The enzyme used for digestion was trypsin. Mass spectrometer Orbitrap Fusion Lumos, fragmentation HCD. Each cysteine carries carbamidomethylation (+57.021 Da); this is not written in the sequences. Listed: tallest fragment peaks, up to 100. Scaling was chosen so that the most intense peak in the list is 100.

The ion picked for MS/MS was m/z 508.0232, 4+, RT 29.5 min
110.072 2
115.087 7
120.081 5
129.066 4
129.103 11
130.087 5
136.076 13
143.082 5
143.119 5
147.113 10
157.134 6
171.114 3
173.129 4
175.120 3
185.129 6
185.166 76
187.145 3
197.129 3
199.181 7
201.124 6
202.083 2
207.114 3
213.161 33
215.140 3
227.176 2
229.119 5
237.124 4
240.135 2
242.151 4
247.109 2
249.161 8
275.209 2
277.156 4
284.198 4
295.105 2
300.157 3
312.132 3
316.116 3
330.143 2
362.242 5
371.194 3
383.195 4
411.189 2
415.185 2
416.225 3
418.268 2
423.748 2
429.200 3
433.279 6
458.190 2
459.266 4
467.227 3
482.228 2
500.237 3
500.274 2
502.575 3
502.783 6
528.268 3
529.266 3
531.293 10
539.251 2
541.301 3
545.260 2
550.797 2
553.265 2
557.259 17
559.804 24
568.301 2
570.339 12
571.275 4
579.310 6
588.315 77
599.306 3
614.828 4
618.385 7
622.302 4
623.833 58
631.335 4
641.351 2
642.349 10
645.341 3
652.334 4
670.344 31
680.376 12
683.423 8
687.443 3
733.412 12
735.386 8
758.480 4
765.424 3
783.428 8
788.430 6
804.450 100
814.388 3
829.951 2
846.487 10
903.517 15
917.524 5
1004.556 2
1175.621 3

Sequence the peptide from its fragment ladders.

Precursor (4+) at m/z 508.0232: neutral mass 2028.064 Da.

Here is the y series, read from the C-terminus and starting from water plus a proton (19.018):
y1 147.113: +128.095 = K
y2 275.209: +128.096 = K
y3 362.242: +87.033 = S
y4 433.279: +71.037 = A
y5 570.339: +137.060 = H
y6 683.423: +113.084 = L/I
y7 846.487: +163.064 = Y
y8 917.524: +71.037 = A
y9 1004.556: +87.032 = S
y ion 1175.621: +171.065 = a gap that may be G + N (this step gives no order)
The whole peptide (MH+) lies 853.45 above the last y ion, matching a stretch of undetermined residues

The b ladder begins at 1.007 (a proton) and is read from the N-terminus:
b2 143.082: +142.075 = tentatively A + A
b3 242.151: +99.069 = V
b4 371.194: +129.043 = E
b5 500.237: +129.043 = E
b6 557.259: +57.022 = G
b7 670.344: +113.085 = L/I
b8 783.428: +113.084 = L/I

Given the precursor mass, the b ion at 783.428 and the y ion at 1175.621 break bonds that are 71.03 apart: A

These singly charged ions give only part of the sequence: <gap 142.075>VEEGLLA<gap 171.065>SAYLHASKK. L is written for L/I.

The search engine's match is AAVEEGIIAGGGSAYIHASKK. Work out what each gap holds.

142.075 Da is AA, whose residues add up to 142.074.
171.065 Da is GGG, whose residues add up to 171.064.
Peptide mass: 2028.064 Da (calculated).

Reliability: 0.99
Fragment assignments:
* 110.072 = H immonium
* 115.087 = a(2)
* 129.066 = internal AG
* 129.103 = y(1)-H2O
* 130.087 = y(1)-NH3
* 136.076 = Y immonium
* 143.082 = b(2)
* 143.119 = internal AV-CO
* 147.113 = y(1)
* 157.134 = internal IA-CO
* 171.114 = internal AV
* 185.129 = internal IA
* 199.181 = internal II-CO
* 201.124 = internal VE-CO
* 202.083 = internal GGS
* 227.176 = internal II
* 229.119 = internal VE
* 242.151 = b(3)
* 275.209 = y(2)
* 277.156 = y(5)-NH3 2+
* 284.198 = internal GII
* 300.157 = internal AVE
* 316.116 = internal EEG
* 362.242 = y(3)
* 371.194 = b(4)
* 415.185 = internal VEEG
* 416.225 = y(13) 3+
* 423.748 = y(7) 2+
* 429.200 = internal AVEE
* 433.279 = y(4)
* 459.266 = y(8) 2+
* 482.228 = b(5)-H2O
* 500.237 = b(5)
* 502.783 = y(9) 2+
* 529.266 = a(6)
* 531.293 = y(10) 2+
* 539.251 = b(6)-H2O
* 550.797 = y(11)-H2O 2+
* 557.259 = b(6)
* 559.804 = y(11) 2+
* 570.339 = y(5)
* 579.310 = y(12)-H2O 2+
* 588.315 = y(12) 2+
* 614.828 = y(13)-H2O 2+
* 623.833 = y(13) 2+
* 642.349 = a(7)
* 652.334 = b(7)-H2O
* 670.344 = b(7)
* 680.376 = y(14) 2+
* 683.423 = y(6)
* 765.424 = y(16) 2+
* 783.428 = b(8)
* 829.951 = y(17) 2+
* 846.487 = y(7)
* 917.524 = y(8)
* 1004.556 = y(9)
* 1175.621 = y(12)